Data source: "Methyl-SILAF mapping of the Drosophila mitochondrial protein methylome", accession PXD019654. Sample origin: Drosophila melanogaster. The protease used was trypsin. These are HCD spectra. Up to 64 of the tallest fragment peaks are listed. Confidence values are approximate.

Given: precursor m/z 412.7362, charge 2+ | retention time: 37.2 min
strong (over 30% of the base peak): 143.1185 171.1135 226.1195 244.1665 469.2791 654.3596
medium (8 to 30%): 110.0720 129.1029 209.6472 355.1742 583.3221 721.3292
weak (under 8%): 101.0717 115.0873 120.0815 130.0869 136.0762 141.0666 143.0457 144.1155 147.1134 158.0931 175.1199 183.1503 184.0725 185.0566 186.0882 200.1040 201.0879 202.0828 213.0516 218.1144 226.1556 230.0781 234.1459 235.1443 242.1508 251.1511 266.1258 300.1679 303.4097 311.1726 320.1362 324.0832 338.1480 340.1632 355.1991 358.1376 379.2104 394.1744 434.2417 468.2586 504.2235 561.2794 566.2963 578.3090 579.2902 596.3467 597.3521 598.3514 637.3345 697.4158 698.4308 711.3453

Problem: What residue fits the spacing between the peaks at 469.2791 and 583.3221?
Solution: The difference is 114.0430, which corresponds to asparagine (N), residue mass 114.0429.

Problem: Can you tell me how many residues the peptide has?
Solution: A total of 8 residues.

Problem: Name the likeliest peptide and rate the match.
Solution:
#1 AVANPQPK (almost certain, 99%)

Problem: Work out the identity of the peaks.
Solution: 143.1185: a2; 654.3596: y6; 469.2791: y4; 171.1135: b2; 244.1665: y2; 226.1195: int(PQ); 129.1029: y1-H2O; 583.3221: y5; 147.1134: y1; 186.0882: int(AN); 101.0717: immonium Q; 130.0869: y1-NH3; 242.1508: b3; 226.1556: y2-H2O; 340.1632: int(NPQ); 566.2963: y5-NH3; 235.1443: y4++; 637.3345: y6-NH3; 355.1991: y3-NH3; 158.0931: int(AN-CO)

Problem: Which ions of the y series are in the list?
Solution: y1, y2, y4, y5 and y6.

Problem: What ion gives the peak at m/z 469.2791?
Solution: m/z 469.2791 corresponds to y4, i.e. the last 4 residues (PQPK), charge 1+.